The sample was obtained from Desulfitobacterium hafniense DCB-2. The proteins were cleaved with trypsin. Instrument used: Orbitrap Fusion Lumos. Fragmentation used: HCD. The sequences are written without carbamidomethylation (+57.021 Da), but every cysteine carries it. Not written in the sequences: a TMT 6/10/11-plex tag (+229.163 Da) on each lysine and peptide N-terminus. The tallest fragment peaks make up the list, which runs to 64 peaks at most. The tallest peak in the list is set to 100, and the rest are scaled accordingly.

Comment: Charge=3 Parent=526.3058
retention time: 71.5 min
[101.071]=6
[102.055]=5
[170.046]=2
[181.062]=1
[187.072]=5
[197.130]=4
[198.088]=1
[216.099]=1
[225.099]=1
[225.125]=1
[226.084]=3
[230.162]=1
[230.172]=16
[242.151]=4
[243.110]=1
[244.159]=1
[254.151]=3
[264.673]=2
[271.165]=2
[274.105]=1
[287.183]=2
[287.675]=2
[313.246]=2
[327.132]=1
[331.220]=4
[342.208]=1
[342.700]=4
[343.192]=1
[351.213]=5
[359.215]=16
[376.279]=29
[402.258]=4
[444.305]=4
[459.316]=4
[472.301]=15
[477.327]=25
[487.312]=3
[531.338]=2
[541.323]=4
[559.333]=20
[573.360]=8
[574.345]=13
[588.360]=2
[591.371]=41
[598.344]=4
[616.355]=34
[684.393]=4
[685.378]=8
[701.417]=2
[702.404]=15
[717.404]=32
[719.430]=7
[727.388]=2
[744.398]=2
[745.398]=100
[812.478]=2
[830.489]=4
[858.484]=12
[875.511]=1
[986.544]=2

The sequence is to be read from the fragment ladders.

For precursor m/z 526.3058 and charge 3+: neutral mass 1575.896 Da.

For the y series, read from the C-terminus and start from water plus a proton (19.018):
y1 376.279: +357.261 = K(+229.16)
y2 477.327: +101.048 = T
y3 591.371: +114.044 = N
y4 719.430: +128.059 = Q
Final y -> MH+: 857.47 = a stretch that the mass alone does not identify

Beginning at a proton (1.007), read the b ions from the N-terminus:
b1 359.215: +358.208 = E with the terminal +229.16
b2 472.301: +113.086 = L/I
b3 559.333: +87.032 = S
b4 616.355: +57.022 = G
b5 745.398: +129.043 = E
b6 858.484: +113.086 = L/I
b7 986.544: +128.060 = Q
What remains between the final b ion and the whole peptide (MH+, less water)? 572.35 = a stretch that the mass alone does not identify

Answer: the peptide is ELSGELQNTK, with calculated mass 1575.887 Da. Note that the steps do not separate L from I.

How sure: 0.99
Fragment assignments: 101.071 Imm-Q | 102.055 Imm-E | 187.072 int(GE) | 198.088 int(NT-18) | 216.099 int(NT) | 230.162 y2-18^2+ | 230.172 tag ion | 242.151 int(LQ) | 243.110 int(QN) | 274.105 int(SGE) | 287.183 y3-18^2+ | 287.675 y3-17^2+ | 331.220 a1 | 351.213 y4-18^2+ | 359.215 b1 | 376.279 y1 | 444.305 a2 | 459.316 y2-18 | 472.301 b2 | 477.327 y2 | 531.338 a3 | 541.323 b3-18 | 559.333 b3 | 573.360 y3-18 | 574.345 y3-17 | 588.360 a4 | 591.371 y3 | 598.344 b4-18 | 616.355 b4 | 701.417 y4-18 | 702.404 y4-17 | 717.404 a5 | 719.430 y4 | 727.388 b5-18 | 745.398 b5 | 830.489 a6 | 858.484 b6 | 986.544 b7